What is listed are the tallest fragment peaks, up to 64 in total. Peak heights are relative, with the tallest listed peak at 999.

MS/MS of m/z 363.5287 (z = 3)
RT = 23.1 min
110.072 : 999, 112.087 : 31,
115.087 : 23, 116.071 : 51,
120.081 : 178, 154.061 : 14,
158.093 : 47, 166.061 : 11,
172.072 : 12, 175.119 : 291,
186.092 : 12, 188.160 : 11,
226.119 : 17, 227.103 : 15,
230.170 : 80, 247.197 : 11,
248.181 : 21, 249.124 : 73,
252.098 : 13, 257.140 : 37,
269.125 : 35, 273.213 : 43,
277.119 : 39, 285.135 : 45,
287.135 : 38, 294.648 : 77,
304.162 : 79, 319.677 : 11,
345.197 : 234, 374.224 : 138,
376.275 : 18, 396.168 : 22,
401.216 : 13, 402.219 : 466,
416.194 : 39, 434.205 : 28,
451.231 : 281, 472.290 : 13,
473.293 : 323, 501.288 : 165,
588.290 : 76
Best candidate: [+229.1629]-DGVHFER
Confidence in the match: high, 99%
Mods: a TMT 6/10/11-plex tag on the N-terminus; Mass error: +2.7 ppm; Backbone bonds with an ion: 6 of 6; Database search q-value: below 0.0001; From protein: Phosphoethanolamine/phosphocholine phosphatase (Phospho1, Q8R2H9); Residues: 191-197; Precursor neutral mass: 1087.564 Da
Peak annotations: 110.072 imm. H, 112.087 imm. R-NH3, 120.081 imm. F, 158.093 y1-NH3, 175.119 y1, 226.119 y3^2, 230.170 whole tag, 249.124 FE-CO internal, 257.140 HF-CO internal, 277.119 FE internal, 285.135 HF internal, 287.135 y2-NH3, 294.648 y4^2, 304.162 y2, 319.677 b4^2, 345.197 b1, 374.224 a2, 402.219 b2, 434.205 y3-NH3, 451.231 y3, 473.293 a3, 501.288 b3, 588.290 y4

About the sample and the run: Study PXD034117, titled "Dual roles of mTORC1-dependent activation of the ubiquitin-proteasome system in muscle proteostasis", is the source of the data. Sample from Mus musculus. Sample details: material: skeletal muscle. Digest: trypsin. MS used: Q Exactive HF.